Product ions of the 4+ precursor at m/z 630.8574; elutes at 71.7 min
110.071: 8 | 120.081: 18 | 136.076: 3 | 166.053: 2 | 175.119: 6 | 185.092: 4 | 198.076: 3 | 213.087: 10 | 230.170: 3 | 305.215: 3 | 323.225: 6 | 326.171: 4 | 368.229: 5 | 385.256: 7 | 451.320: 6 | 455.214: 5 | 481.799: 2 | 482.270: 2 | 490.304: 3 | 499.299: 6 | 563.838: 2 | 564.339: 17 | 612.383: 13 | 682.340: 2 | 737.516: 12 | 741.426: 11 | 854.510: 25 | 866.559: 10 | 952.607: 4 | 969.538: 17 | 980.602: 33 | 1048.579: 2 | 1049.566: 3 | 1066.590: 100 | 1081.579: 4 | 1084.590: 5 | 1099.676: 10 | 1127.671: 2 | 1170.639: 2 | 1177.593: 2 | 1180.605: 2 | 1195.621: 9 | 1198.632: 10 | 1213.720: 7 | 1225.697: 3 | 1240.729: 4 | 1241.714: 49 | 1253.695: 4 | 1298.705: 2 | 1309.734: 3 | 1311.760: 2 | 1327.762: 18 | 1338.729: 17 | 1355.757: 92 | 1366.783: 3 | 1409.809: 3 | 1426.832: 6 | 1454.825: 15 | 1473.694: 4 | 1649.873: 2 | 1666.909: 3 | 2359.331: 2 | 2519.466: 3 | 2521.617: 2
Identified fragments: imm F 120.081 | y1+ 175.119 | internal-PD-CO 185.092 | internal-PD 213.087 | intact tag 305.215 | internal-PDL 326.171 | y3-NH3+ 368.229 | y3+ 385.256 | internal-PDLE 455.214 | b3-H2O++ 481.799 | y4-NH3+ 482.270 | y4+ 499.299 | b4++ 564.339 | y5+ 612.383 | internal-PDLELN 682.340 | b1+ 737.516 | y6+ 741.426 | y7+ 854.510 | b2+ 866.559 | a3+ 952.607 | y8+ 969.538 | b3+ 980.602 | y9-H2O+ 1048.579 | y9-NH3+ 1049.566 | y9+ 1066.590 | a4+ 1099.676 | b4+ 1127.671 | a5+ 1213.720 | b5+ 1241.714 | a6+ 1327.762 | b6-NH3+ 1338.729 | b6+ 1355.757 | a7+ 1426.832 | b7+ 1454.825 | b9-NH3+ 1649.873 | b9+ 1666.909
Leading candidate: [TMTpro]-K[TMTpro]ENFNNVPDLELNPIR (99%)
Mods: a TMTpro tag on the N-terminus and a TMTpro tag on K1; Molecular formula: C100[13C]14H184N26[15N]4O33; Calculated mass: 2519.3993 Da; Precursor error: +0.5 ppm; Share of listed intensity explained: 84%; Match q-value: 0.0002; Species: Rattus norvegicus; Observed mass: 2519.400 Da; Residues the ladder does not order: P14-I15

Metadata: Origin (species): Rattus norvegicus. Sample details: material: hippocampus; time: aged (70 weeks old at start); tmt mix: ethanol gavage and water gavage rats; fraction: 4. Peptides were generated by digestion with trypsin. Source instrument: Q Exactive HF.